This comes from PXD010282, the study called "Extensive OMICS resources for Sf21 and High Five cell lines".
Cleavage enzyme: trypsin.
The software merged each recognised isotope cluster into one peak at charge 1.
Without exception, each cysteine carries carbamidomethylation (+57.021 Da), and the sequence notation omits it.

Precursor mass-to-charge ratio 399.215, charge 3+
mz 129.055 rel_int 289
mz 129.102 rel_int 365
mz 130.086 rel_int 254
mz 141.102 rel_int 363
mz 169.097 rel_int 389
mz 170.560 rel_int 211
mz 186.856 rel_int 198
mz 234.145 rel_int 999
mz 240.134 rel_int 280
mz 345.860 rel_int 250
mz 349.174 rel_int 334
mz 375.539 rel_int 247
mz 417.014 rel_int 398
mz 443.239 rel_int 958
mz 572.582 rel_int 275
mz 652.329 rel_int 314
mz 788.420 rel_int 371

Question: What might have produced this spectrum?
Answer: APAAPPKVDDSK
Estimated probability: 99%

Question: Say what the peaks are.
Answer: y(2) 234.15, y(8)^2+ 443.24, b(2) 169.10, y(7) 788.42, y(1)-18 129.10, a(2) 141.10, y(3) 349.17, internal PPKVDD 652.33, b(3) 240.13, y(1)-17 130.09, y(11)^3+ 375.54